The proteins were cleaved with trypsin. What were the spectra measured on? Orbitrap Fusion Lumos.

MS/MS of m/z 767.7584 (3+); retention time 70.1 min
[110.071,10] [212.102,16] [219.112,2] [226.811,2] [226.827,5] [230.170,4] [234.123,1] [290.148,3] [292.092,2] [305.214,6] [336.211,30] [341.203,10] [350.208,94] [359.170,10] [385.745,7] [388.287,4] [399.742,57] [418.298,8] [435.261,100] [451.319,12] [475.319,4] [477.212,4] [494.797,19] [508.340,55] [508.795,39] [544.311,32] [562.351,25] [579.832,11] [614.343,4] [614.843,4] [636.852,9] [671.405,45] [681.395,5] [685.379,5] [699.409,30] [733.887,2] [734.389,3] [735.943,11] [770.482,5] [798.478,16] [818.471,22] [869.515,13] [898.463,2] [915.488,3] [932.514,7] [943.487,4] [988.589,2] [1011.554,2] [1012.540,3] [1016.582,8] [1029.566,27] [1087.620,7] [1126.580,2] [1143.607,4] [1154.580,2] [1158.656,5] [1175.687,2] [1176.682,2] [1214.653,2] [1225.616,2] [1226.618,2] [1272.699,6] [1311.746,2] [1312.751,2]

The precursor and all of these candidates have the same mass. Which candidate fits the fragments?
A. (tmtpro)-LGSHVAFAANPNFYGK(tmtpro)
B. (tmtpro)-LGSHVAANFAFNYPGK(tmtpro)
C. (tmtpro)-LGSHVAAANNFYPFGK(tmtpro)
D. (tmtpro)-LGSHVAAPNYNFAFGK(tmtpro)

A
Series b and y, matched ions: 26 for A, 14 for B, 11 for C and 11 for D.

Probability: 0.99
Peak labels: [(435.261, "b6^2+"), (350.208, "b4^2+"), (399.742, "b5^2+"), (508.340, "y2"), (671.405, "y3"), (508.795, "b7^2+"), (544.311, "b8^2+"), (699.409, "b4"), (1029.566, "y6"), (562.351, "b3"), (818.471, "y4"), (212.102, "NP internal"), (798.478, "b5"), (869.515, "b6"), (451.319, "y1"), (579.832, "b9^2+"), (110.071, "H immonium"), (341.203, "b4-18^2+"), (359.170, "PNF internal"), (636.852, "b10^2+"), (1016.582, "b7"), (418.298, "b1"), (932.514, "y5"), (1087.620, "b8"), (1272.699, "b10"), (305.214, "whole tag"), (681.395, "b4-18"), (770.482, "a5"), (1158.656, "b9"), (685.379, "b11^2+"), (1143.607, "y7"), (475.319, "b2"), (915.488, "y5-17"), (1012.540, "y6-17"), (734.389, "b12-17^2+ iso1"), (290.148, "AFA internal"), (219.112, "AF internal"), (1214.653, "y8"), (733.887, "b12-17^2+"), (988.589, "a7"), (1126.580, "y7-17")]